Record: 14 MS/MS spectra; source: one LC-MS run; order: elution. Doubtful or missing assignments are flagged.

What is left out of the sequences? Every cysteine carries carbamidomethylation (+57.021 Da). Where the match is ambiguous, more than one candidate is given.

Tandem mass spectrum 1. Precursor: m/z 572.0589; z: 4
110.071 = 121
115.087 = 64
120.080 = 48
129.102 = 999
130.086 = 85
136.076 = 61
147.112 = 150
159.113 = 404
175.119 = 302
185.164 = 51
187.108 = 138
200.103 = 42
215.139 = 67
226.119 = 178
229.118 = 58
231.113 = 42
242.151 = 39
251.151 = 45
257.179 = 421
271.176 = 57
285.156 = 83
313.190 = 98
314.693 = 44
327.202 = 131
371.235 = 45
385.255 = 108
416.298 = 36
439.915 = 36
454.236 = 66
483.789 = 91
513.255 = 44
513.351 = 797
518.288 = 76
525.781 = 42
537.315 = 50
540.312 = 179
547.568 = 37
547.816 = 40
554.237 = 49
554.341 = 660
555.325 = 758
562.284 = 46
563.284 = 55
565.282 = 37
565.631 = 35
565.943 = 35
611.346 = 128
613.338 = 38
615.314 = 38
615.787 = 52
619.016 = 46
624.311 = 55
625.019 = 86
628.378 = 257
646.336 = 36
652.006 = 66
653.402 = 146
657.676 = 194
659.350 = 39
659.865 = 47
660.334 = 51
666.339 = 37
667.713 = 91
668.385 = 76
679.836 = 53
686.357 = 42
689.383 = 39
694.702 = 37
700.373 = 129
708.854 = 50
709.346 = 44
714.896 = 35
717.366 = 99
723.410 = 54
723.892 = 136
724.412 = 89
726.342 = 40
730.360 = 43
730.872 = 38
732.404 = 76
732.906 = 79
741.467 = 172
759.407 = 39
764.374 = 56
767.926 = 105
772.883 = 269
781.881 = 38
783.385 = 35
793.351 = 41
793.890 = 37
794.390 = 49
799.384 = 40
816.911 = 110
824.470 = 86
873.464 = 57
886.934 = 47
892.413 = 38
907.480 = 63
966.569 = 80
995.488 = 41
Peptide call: SVKPQLAQGRSS(+79.97)PQLDPLRK 70%; alternatively SVKPQLAQGRS(+79.97)SPQLDPLRK 25%
Taxon: Mus musculus
Peak annotations under the best match:
129.102 y1-H2O
130.086 y1-NH3
147.112 y1
159.113 a2
187.108 b2
200.103 int. AQ
226.119 int. PQ
229.118 int. LD
242.151 int. QL
257.179 y4++
314.693 y5++
327.202 b6++
371.235 y6++
416.298 y3
483.789 y8++
513.351 y4
540.312 b5
547.568 p-H3PO4++++
547.816 p-H3PO4++++ isotope
611.346 y5-NH3
628.378 y5
653.402 b6
657.676 y17+++
659.865 b13-H3PO4++
660.334 b12++
668.385 y12-H3PO4++
700.373 y18+++
708.854 b13++
717.366 y12++
723.892 b14-H3PO4++
732.404 y13-H3PO4++
732.906 y13-H3PO4++ isotope
741.467 y6
764.374 b14-NH3++
767.926 y14-H3PO4++
772.883 b14++
816.911 y14++
824.470 y15-H3PO4++
873.464 y15++
886.934 b16++
966.569 y8

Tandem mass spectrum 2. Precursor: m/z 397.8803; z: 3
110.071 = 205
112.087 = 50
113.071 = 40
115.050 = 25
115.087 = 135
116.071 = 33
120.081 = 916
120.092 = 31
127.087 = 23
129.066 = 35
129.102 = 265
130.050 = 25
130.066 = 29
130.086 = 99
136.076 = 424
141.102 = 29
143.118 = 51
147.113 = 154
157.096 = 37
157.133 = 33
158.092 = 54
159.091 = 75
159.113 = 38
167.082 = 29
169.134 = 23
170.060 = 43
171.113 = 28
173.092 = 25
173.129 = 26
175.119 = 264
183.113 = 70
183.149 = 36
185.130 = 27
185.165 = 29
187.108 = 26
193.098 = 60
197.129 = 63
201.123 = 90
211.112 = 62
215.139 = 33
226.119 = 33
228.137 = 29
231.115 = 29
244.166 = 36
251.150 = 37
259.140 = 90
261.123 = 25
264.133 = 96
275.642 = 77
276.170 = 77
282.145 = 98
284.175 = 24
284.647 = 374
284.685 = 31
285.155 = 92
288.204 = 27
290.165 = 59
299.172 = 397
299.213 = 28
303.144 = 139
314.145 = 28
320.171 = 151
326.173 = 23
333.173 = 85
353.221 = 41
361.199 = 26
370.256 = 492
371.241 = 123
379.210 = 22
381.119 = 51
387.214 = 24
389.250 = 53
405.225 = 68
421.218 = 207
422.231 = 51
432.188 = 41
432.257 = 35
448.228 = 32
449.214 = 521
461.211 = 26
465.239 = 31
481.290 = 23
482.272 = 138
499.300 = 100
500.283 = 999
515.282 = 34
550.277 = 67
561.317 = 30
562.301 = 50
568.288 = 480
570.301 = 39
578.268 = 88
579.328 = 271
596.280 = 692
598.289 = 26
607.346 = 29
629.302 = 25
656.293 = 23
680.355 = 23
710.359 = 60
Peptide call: no confident match

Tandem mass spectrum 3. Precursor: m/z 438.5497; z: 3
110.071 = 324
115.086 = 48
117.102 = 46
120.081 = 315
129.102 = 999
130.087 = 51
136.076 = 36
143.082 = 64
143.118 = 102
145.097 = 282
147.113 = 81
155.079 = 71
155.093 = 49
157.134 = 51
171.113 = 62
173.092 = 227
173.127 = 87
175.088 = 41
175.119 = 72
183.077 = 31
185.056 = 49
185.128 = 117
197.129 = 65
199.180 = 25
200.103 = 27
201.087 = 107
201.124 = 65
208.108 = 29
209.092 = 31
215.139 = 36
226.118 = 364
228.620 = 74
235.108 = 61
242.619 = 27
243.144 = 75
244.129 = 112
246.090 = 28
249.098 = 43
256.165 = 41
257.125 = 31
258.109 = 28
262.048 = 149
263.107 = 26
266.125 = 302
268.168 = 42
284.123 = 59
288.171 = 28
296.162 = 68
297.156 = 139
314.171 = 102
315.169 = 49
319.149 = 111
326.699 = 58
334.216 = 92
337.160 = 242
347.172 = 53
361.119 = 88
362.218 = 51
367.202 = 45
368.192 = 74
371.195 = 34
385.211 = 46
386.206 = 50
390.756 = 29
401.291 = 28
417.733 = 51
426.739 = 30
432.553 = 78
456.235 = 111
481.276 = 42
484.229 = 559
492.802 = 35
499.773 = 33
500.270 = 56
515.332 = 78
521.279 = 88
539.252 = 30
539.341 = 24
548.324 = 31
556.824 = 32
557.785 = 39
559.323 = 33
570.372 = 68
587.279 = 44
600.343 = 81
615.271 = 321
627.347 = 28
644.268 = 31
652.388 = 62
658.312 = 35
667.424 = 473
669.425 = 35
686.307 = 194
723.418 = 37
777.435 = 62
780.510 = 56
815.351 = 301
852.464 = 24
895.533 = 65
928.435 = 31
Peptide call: HQAFMAELAAN(-17.03)K 70%
Peak annotations:
110.071 imm. H
120.081 imm. F
129.102 y1-H2O
130.087 y1-NH3
147.113 y1
226.118 y2-H2O
242.619 b4++
244.129 y2
249.098 b2-NH3
256.165 int. LAA
266.125 b2
296.162 int. AEL-H2O
297.156 y3-H2O
314.171 int. AEL
315.169 y3
319.149 b3-H2O
337.160 b3
347.172 int. QAF
368.192 y4-H2O
385.211 int. AELA
386.206 y4
456.235 a4
484.229 b4
587.279 a5
615.271 b5
658.312 a6
686.307 b6
815.351 b7
928.435 b8

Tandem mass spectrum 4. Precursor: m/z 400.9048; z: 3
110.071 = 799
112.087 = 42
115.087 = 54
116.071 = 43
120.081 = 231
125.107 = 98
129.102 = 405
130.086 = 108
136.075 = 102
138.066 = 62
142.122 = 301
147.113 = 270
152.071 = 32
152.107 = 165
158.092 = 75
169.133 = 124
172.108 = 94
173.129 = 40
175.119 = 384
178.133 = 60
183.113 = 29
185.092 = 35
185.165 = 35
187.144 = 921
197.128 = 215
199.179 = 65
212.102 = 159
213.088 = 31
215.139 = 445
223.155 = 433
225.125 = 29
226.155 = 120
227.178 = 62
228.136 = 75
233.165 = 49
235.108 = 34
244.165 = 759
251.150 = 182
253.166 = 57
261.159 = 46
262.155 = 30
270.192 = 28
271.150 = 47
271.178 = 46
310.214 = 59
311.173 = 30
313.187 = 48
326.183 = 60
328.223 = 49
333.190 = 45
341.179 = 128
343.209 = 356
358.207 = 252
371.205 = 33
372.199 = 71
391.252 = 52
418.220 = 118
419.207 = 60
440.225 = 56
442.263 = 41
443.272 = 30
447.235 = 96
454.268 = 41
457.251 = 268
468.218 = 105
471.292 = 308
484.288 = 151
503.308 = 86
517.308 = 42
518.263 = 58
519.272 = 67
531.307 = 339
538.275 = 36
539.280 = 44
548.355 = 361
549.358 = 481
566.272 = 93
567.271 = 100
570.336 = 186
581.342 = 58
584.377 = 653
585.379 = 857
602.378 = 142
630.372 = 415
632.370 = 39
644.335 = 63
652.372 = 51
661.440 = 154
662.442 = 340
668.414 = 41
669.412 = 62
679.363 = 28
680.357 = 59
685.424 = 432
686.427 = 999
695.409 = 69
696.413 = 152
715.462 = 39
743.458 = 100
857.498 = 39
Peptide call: NRFIVLNPAR via the M+1 peak 99%
Intensity explained: 19%
Backbone bonds with an ion: 7 of 9
Taxon: Mus musculus
Peak annotations:
112.087 imm. R-NH3
120.081 imm. F
158.092 y1-NH3
172.108 y3++
175.119 y1
271.150 b2
326.183 y3-NH3
343.209 y3
418.220 b3
440.225 y4-NH3
457.251 y4
503.308 a4
531.307 b4
570.336 y5
602.378 a5
630.372 b5
652.372 y6-NH3
715.462 a6
743.458 b6
857.498 b7

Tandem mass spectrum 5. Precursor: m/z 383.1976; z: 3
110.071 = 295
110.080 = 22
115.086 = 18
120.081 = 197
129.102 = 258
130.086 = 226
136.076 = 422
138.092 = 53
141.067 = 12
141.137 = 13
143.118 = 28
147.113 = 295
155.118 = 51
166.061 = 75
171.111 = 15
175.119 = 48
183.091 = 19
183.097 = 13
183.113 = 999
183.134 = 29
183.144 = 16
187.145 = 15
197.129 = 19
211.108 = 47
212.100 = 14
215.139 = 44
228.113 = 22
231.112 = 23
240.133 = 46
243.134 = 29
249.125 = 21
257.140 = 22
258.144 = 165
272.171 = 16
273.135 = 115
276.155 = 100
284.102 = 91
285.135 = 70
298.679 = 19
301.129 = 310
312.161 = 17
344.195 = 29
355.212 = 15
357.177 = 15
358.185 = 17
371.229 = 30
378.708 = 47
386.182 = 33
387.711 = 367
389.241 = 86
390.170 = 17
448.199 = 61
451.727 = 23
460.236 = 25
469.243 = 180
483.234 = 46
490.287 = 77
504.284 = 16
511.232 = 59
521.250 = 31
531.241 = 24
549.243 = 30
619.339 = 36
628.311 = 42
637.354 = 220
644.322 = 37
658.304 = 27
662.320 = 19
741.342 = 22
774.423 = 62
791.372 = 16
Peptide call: (-18.01)-EVYHFTLEK 70%
Peak annotations:
110.071 imm. H
120.081 imm. F
129.102 y1-H2O
130.086 y1-NH3
136.076 imm. Y
147.113 y1
183.113 a2
187.145 int. TL-CO
197.129 int. TL-H2O
211.108 b2
215.139 int. TL
231.112 int. FT-H2O
243.134 int. LE
249.125 int. FT
257.140 int. HF-CO
258.144 y2-H2O
273.135 int. YH-CO
276.155 y2
285.135 int. HF
301.129 int. YH
371.229 y3-H2O
378.708 y6-H2O++
386.182 int. HFT
387.711 y6++
389.241 y3
448.199 int. YHF
460.236 y7-H2O++
469.243 y7++
483.234 a4
490.287 y4
511.232 b4
549.243 int. YHFT
637.354 y5
658.304 b5
741.342 b6-H2O

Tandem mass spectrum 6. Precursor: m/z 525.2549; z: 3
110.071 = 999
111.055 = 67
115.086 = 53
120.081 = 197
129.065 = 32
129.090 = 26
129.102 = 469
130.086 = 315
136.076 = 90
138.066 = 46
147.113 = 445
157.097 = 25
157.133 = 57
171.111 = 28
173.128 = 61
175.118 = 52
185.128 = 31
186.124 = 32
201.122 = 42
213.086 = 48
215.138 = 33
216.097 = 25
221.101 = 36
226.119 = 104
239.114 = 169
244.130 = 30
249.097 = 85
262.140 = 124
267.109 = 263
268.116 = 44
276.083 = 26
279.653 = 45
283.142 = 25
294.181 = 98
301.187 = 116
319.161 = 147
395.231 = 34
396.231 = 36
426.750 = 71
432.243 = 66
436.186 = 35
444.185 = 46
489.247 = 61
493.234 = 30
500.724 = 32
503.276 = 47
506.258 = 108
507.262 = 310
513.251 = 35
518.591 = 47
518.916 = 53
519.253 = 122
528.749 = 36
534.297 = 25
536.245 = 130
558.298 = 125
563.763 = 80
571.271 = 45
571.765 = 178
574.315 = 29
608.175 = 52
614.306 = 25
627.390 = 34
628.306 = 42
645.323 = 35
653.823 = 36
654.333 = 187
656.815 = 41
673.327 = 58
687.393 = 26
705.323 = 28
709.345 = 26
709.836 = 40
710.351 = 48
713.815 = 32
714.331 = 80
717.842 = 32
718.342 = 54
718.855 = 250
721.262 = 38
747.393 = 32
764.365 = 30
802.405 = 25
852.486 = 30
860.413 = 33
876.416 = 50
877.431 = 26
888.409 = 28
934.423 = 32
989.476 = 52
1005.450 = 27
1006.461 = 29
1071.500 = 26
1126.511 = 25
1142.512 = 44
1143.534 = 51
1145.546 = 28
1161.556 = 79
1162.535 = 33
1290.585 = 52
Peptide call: unassigned

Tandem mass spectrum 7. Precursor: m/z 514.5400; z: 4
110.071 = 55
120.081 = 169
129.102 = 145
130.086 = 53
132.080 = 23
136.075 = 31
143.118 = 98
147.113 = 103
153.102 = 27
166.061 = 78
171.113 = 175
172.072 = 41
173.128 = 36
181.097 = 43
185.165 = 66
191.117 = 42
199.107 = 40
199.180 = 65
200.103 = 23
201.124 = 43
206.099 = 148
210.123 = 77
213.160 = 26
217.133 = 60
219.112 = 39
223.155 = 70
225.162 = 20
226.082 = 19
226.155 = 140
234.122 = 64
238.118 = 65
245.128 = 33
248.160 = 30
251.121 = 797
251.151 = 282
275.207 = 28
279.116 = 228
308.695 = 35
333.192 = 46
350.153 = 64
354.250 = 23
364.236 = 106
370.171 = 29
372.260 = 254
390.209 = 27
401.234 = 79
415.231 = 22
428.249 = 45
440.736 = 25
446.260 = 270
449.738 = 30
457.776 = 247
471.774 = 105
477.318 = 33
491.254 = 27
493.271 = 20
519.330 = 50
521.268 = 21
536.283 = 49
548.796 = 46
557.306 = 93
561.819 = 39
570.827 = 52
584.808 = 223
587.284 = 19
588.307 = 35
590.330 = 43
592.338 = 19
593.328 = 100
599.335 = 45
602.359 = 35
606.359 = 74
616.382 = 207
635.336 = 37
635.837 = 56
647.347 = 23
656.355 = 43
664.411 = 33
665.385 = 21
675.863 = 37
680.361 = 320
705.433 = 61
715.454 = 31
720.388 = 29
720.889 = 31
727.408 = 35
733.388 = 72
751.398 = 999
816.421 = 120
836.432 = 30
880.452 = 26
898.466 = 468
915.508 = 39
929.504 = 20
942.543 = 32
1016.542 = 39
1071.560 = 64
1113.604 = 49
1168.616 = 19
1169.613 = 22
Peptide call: LHIIEVGT(-18.01)PPTGNQPFPKK 85%
Intensity explained: 35%
Backbone bonds with an ion: 16 of 18
Peak annotations:
110.071 imm. H
120.081 imm. F
129.102 y1-H2O
130.086 y1-NH3
147.113 y1
223.155 a2
238.118 int. GT(-18.01)P
251.151 b2
275.207 y2
308.695 y5++
354.250 y3-H2O
364.236 b3
370.171 int. PTGN
372.260 y3
449.738 y8-NH3++
471.774 b9++
477.318 b4
519.330 y4
548.796 y10-NH3++
557.306 y10++
561.819 b11-H2O++
570.827 b11++
590.330 b12-H2O++
599.335 b12++
606.359 b5
616.382 y5
647.347 y12++
656.355 b13++
675.863 y13++
705.433 b6
720.388 b14++
720.889 b14++ isotope
727.408 y6-NH3
898.466 y8-NH3
915.508 y8
942.543 b9
1016.542 y9
1113.604 y10

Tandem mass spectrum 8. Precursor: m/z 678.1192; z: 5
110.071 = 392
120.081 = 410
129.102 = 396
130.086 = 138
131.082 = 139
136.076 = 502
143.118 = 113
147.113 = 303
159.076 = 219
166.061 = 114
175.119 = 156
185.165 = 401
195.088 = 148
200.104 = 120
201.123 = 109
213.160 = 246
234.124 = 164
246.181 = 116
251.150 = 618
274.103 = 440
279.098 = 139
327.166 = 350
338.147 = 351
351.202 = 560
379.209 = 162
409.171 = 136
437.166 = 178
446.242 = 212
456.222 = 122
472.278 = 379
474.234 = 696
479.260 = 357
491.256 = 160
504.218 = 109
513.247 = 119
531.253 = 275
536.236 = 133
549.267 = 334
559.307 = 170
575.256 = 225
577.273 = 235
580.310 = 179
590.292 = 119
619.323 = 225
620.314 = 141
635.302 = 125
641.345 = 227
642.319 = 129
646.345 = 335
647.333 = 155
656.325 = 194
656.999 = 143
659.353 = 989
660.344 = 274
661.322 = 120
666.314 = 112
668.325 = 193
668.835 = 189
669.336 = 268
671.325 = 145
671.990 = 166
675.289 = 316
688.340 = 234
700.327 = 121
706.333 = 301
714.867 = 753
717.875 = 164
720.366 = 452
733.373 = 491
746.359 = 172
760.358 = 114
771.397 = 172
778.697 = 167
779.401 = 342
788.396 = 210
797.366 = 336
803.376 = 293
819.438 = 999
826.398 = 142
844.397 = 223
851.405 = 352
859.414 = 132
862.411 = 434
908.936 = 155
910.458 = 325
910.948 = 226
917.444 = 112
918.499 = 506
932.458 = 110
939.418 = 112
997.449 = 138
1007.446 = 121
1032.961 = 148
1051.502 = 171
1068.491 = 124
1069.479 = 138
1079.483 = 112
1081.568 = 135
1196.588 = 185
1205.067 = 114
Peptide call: RAEM(+15.99)NGLAAQGRYEGSGDGGAAAQSLYIANHAY via the M+1 peak 90%
Intensity explained: 18%
Backbone bonds with an ion: 11 of 32
Taxon: Mus musculus
Peak annotations:
110.071 imm. H
136.076 imm. Y
338.147 b6++
474.234 y8-NH3++
504.218 b4
549.267 b11-H2O++
575.256 y5
590.292 y10++
661.322 y12++
671.325 y6-NH3
675.289 b6
688.340 y6
851.405 y7
859.414 b8
997.449 b20++
1032.961 b21++
1051.502 y9
1068.491 b22++

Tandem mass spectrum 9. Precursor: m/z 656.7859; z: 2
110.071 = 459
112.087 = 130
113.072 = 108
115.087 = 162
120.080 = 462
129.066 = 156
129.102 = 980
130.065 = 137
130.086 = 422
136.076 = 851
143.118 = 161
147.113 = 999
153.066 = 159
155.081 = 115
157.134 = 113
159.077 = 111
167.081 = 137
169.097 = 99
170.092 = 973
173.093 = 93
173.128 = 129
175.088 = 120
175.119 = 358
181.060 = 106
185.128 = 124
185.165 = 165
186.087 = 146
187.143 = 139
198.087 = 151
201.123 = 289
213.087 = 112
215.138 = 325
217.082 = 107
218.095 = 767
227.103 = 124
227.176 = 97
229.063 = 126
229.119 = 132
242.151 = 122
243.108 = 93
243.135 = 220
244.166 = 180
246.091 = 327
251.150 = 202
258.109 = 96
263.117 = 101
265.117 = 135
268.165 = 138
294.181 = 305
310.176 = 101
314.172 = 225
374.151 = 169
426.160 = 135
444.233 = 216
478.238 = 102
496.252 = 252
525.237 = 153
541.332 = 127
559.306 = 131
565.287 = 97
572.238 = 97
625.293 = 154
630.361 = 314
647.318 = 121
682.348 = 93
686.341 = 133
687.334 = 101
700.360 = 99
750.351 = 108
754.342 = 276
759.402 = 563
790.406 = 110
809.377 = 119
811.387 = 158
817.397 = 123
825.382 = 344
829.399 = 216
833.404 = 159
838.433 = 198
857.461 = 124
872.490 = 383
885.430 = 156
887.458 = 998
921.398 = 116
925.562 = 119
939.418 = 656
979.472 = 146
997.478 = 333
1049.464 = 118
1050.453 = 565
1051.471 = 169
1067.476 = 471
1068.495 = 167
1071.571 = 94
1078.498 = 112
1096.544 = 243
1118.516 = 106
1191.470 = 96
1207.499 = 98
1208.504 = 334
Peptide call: NMQNAEEW(+15.99)FK 75%
Peak annotations:
120.080 imm. F
129.102 y1-H2O
130.086 y1-NH3
147.113 y1
218.095 a2
229.063 b2-NH3
246.091 b2
294.181 y2
374.151 b3
496.252 y3
525.237 y8-H2O++
625.293 y4
754.342 y5
825.382 y6
921.398 y7-H2O
939.418 y7
1049.464 y8-H2O
1050.453 y8-NH3
1067.476 y8

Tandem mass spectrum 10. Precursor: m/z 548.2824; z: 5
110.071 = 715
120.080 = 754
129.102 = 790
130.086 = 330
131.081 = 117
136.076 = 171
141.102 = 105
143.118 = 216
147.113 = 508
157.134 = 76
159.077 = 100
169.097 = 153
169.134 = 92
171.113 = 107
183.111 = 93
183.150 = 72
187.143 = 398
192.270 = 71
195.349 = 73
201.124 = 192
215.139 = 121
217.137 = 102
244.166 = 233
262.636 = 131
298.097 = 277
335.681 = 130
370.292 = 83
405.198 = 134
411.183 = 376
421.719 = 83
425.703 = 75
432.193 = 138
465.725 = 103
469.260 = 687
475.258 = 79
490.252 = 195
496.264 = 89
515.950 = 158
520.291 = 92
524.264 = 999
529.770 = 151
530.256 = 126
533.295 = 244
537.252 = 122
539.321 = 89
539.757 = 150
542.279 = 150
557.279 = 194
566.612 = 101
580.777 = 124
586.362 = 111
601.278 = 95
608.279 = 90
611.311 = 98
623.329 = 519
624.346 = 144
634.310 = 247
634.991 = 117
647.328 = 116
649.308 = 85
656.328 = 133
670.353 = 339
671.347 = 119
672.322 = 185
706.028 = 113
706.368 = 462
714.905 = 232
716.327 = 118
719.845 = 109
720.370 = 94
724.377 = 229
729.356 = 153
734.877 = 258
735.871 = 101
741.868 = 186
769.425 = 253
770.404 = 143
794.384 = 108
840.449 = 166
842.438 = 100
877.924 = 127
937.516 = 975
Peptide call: HCLLVTLASHHPADFTPAVHASLDK 99%
Intensity explained: 66%
Backbone bonds with an ion: 13 of 24
Peak annotations:
110.071 imm. H
120.080 imm. F
129.102 y1-H2O
130.086 y1-NH3
131.081 int. AS-CO
141.102 int. PA-CO
143.118 int. AV-CO
147.113 y1
159.077 int. AS
169.097 int. PA
171.113 int. AV
183.111 int. VT-H2O
187.143 int. TL-CO
201.124 int. VT
215.139 int. TL
262.636 b4++
298.097 b2
335.681 y6++
411.183 b3
469.260 y9++
490.252 y14+++
524.264 b4
533.295 y5
623.329 b5
634.310 y18+++
670.353 y6
706.368 b6-H2O
724.377 b6
734.877 y14++
769.425 y7
794.384 y15-H2O++
840.449 y8
937.516 y9

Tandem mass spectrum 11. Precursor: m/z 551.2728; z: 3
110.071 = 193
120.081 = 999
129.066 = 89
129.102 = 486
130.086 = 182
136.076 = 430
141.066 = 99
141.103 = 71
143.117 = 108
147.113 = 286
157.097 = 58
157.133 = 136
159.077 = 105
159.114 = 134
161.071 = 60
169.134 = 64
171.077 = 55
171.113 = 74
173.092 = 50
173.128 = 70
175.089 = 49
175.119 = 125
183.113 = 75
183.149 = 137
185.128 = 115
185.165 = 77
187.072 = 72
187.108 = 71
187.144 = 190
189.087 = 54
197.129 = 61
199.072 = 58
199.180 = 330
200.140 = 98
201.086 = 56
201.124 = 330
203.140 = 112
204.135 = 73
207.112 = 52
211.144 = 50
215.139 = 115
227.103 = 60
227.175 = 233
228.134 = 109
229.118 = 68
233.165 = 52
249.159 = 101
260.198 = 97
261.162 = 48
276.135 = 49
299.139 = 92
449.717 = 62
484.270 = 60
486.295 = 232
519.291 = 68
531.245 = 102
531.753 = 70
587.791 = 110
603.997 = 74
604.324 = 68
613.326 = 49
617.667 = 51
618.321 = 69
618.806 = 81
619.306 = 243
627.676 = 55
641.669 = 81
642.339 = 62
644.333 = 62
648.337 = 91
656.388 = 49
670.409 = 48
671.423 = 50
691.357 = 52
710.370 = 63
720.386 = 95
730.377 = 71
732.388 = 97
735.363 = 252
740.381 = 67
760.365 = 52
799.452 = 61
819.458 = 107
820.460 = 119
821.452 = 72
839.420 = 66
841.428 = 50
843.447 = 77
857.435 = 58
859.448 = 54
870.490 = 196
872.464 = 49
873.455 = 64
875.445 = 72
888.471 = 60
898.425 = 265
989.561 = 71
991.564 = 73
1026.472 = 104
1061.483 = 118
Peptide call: ESFLLYYSESERK via the M+1 peak 99%
Intensity explained: 32%
Backbone bonds with an ion: 8 of 12
Taxon: Mus musculus
Peak annotations:
120.081 imm. F
129.102 y1-H2O
130.086 y1-NH3
136.076 imm. Y
147.113 y1
189.087 a2
199.072 b2-H2O
449.717 y7++
519.291 y4
531.245 y8++
587.791 y9++
644.333 y10++
648.337 y5
735.363 y6
898.425 y7
1061.483 y8

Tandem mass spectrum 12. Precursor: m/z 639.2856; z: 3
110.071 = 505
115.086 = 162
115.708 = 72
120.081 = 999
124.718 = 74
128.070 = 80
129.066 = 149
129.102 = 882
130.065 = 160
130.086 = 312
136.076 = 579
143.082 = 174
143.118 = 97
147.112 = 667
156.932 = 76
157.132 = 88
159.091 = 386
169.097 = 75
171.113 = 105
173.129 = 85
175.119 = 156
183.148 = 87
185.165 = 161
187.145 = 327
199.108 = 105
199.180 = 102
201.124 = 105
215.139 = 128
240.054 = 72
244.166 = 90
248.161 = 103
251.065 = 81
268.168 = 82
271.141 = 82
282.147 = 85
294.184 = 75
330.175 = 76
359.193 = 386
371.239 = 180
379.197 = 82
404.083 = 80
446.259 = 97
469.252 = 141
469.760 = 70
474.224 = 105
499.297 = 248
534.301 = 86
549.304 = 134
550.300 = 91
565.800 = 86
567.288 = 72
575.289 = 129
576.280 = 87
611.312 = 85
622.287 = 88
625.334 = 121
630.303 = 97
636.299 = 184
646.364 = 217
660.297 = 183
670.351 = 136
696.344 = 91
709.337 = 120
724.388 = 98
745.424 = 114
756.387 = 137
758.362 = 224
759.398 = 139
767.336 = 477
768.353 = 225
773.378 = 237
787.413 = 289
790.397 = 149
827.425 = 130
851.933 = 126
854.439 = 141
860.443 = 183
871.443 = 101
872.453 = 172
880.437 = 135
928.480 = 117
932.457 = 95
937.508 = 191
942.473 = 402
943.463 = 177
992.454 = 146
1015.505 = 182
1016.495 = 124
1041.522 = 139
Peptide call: AAQTAEDAM(+15.99)QIMEQMTK via the M+3 peak 70%; alternatively AAQTAEDAM(+15.99)Q(+0.98)IMEQMTK via the M+2 peak 15%
Peak annotations under the best match:
115.086 a2
129.102 y1-H2O
130.086 y1-NH3
143.082 b2
147.112 y1
248.161 y2
271.141 b3
379.197 y3
636.299 y5
767.336 y6
880.437 y7

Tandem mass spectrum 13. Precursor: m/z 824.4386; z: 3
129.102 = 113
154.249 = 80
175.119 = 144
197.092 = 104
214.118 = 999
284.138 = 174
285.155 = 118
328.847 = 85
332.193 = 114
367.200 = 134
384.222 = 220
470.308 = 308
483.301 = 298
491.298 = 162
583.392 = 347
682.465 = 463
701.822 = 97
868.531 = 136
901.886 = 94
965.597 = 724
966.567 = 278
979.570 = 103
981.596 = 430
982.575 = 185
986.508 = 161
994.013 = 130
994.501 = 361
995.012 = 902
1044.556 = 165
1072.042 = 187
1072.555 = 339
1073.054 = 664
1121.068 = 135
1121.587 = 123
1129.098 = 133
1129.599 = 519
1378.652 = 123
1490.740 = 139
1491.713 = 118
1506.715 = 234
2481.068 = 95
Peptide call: VNLGVGAYRTDESQP(+15.99)WVLPVVR 25%; alternatively VNLGVGAYRTDESQPW(+15.99)VLPVVR 10%
Peak annotations under the best match:
175.119 y1
197.092 b2-NH3
214.118 b2
285.155 int. NLG
367.200 b4-NH3
384.222 b4
470.308 y4
483.301 b5
491.298 y8++
583.392 y5
682.465 y6
868.531 y7
981.596 y8
986.508 y17-NH3++
995.012 y17++
1044.556 y18++
1073.054 y19++
1121.068 y20-NH3++
1129.599 y20++
1490.740 b14

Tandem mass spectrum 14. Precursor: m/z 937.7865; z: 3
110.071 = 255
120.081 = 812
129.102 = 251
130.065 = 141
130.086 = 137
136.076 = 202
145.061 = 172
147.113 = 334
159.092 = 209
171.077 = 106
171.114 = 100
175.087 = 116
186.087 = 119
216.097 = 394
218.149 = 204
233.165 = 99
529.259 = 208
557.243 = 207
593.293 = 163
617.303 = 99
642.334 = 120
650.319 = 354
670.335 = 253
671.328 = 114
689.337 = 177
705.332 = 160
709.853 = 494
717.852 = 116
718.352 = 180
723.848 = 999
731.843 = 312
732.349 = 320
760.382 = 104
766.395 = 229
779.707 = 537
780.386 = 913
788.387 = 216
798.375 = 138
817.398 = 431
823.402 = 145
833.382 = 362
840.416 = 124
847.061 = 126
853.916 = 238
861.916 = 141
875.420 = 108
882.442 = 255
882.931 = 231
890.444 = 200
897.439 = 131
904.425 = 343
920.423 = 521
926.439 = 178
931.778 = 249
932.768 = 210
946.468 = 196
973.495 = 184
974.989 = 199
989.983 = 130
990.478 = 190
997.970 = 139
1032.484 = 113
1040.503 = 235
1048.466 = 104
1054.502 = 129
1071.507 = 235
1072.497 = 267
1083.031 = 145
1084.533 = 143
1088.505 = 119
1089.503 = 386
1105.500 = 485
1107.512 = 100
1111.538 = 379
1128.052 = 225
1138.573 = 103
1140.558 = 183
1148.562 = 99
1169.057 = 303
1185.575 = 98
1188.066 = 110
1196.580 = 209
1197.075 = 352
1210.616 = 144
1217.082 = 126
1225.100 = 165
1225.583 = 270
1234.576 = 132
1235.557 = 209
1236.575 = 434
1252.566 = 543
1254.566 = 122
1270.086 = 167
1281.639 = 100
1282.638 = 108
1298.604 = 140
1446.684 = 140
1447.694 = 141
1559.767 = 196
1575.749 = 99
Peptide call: SGAFGHLFRPDNFIFGQSGAGNNW(+15.99)AK 60%
Peak annotations:
110.071 imm. H
120.081 imm. F
129.102 y1-H2O
130.086 y1-NH3
145.061 b2
147.113 y1
159.092 imm. W
186.087 int. GQ
216.097 b3
218.149 y2
557.243 b6
593.293 b11++
642.334 a7
650.319 b12++
670.335 b7
705.332 y6
723.848 b13++
780.386 b14++
817.398 b8
833.382 y8
853.916 b15++
882.442 b16++
920.423 y9
931.778 p-H2O+++
946.468 b17++
973.495 b9
989.983 b18++
990.478 b18++ isotope
997.970 y18++
1048.466 y10
1071.507 y19++
1105.500 y11
1128.052 y20++
1185.575 b11
1188.066 b23-NH3++
1196.580 b23++
1197.075 b23++ isotope
1225.100 y22++
1234.576 y12-H2O
1235.557 y12-NH3
1252.566 y12
1298.604 y23++
1446.684 b13
1447.694 b13 isotope
1559.767 b14

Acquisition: Organisms in this study: Homo sapiens and Mus musculus. The study asks what sacsin, the protein lost in the neurodegenerative ataxia ARSACS, does in neurons. Endogenous sacsin was immunoprecipitated from SH-SY5Y cells differentiated into neurons, with SACS knockout cells as the negative control, to find its interactors. Label-free proteomics compared cerebella of 5-month-old Sacs knockout and wild-type mice (3 each, each injected twice). Conditions of this sample: strain: C57BL/6; material: cerebellum; genotype: wild type; extract: whole tissue lysate (8 M urea); method: Orbitrap Exploris 480. The proteins underwent trypsin digestion. Fragment ions were generated by HCD.